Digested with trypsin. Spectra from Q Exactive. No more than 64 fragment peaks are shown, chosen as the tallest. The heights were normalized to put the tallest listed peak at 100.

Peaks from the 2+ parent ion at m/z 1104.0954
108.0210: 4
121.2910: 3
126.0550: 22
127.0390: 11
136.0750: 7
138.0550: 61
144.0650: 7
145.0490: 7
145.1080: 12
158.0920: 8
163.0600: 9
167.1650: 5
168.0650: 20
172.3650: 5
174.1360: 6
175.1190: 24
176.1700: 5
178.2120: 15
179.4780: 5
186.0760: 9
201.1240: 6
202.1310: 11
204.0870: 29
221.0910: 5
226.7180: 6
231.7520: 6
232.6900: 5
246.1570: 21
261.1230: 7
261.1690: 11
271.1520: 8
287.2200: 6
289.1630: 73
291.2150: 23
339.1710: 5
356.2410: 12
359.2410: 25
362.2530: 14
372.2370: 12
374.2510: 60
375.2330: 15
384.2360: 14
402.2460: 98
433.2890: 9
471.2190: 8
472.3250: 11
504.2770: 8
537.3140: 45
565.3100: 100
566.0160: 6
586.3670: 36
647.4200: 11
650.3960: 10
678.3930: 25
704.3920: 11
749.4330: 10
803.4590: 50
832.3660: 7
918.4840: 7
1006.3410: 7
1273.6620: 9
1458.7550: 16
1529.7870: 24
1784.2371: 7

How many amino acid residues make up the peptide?
Number of residues: 19.

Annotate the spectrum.
y1 +R = 175.1190 | y3 +SL = 375.2330 | y4 +E = 504.2770 | y6 +SL = 704.3920 | y7 +V = 803.4590 | y8 +D = 918.4840 | y11 +NLQ = 1273.6620 | y13 +GQ = 1458.7550 | y14 +A = 1529.7870 | b1 +(itraq4)-G = 202.1310 | b2 +S = 289.1630 | b3 +I = 402.2460 | b4 +Y = 565.3100 | b5 +L = 678.3930 | b6 +A = 749.4330 | y1-NH3 = 158.0920 | b2-H2O = 271.1520 | b3-H2O = 384.2360 | a1 = 174.1360 | a2 = 261.1690 | a3 = 374.2510 | a4 = 537.3140 | a5 = 650.3960 | internal-SI = 201.1240 | internal-NLQD = 471.2190 | Y immonium = 136.0750 | tag ion = 145.1080

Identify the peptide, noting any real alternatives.
(itraq4)-GSIYLAGQNLQDVSLESLR [secure, 99%]

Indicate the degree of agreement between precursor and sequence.
The m/z should be 1104.0930 in theory, so the error is +2.1 ppm.

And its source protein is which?
Iron-sulfur clusters transporter ABCB7, mitochondrial (Abcb7, Q61102), residues 527 to 545.

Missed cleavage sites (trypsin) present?
No site was missed.